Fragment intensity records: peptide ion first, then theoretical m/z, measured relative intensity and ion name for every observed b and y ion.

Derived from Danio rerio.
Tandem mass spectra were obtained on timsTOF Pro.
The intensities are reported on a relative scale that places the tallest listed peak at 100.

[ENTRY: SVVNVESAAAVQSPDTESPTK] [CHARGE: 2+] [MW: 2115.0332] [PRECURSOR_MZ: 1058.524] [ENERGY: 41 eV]
|m/z|intensidad %|asignación|
|-----|-----|-----|
|345.213|57|y3|
|400.219|55|b4|
|432.245|51|y4|
|499.287|57|b5|
|561.288|11|y5|
|628.330|53|b6|
|662.336|43|y6|
|715.362|47|b7|
|786.399|49|b8|
|857.436|40|b9|
|874.415|100|y8|
|928.473|83|b10|
|961.447|61|y9|
|1027.542|58|b11|
|1089.506|70|y10|
|1155.600|30|b12|
|1188.574|13|y11|
|1242.632|24|b13|
|1259.611|35|y12|
|1330.649|27|y13|
|1488.718|35|y15|
//

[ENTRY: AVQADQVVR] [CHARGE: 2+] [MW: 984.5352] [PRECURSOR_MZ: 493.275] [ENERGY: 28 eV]
|m/z|intensidad %|asignación|
|-----|-----|-----|
|274.187|27|y2|
|373.256|60|y3|
|501.314|58|y4|
|616.341|25|y5|
|687.378|100|y6|
|815.437|65|y7|
|914.505|42|y8|
//

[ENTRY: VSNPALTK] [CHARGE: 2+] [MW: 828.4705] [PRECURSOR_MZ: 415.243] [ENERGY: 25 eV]
|m/z|intensidad %|asignación|
|-----|-----|-----|
|248.160|22|y2|
|361.245|100|y3|
|432.282|18|y4|
|529.334|52|y5|
|643.377|50|y6|
|730.409|38|y7|
//

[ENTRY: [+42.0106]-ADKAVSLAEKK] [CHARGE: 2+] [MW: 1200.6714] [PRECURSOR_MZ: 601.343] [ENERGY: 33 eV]
|m/z|intensidad %|asignación|
|-----|-----|-----|
|275.208|38|y2|
|357.177|49|b3|
|404.250|45|y3|
|428.214|68|b4|
|475.287|31|y4|
|527.282|61|b5|
|588.372|39|y5|
|614.314|23|b6|
|675.404|93|y6|
|727.398|19|b7|
|774.472|100|y7|
|798.436|17|b8|
|845.509|91|y8|
|927.478|14|b9|
|973.604|19|y9|
|1055.573|5|b10|
|1088.631|5|y10|
//

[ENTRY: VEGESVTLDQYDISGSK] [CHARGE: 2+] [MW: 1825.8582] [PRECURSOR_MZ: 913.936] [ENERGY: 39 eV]
|m/z|intensidad %|asignación|
|-----|-----|-----|
|229.118|38|b2|
|234.145|18|y2|
|286.140|34|b3|
|291.166|32|y3|
|378.198|100|y4|
|415.182|20|b4|
|491.282|55|y5|
|502.214|25|b5|
|601.283|22|b6|
|606.309|60|y6|
|702.330|16|b7|
|769.373|24|y7|
|815.415|31|b8|
|897.431|47|y8|
|930.441|21|b9|
|1012.458|38|y9|
|1058.500|18|b10|
|1125.542|17|y10|
|1221.563|4|b11|
|1226.590|30|y11|
|1325.658|9|y12|
|1412.690|15|y13|
|1449.674|11|b13|
|1598.754|5|y15|
//

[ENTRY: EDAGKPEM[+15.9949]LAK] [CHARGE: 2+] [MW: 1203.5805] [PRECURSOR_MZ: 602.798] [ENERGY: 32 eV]
|m/z|intensidad %|asignación|
|-----|-----|-----|
|245.077|85|b2|
|316.114|60|b3|
|373.135|45|b4|
|478.269|45|y4|
|501.230|100|b5|
|607.312|85|y5|
|704.365|98|y6|
|832.460|32|y7|
|889.481|22|y8|
|960.518|38|y9|
//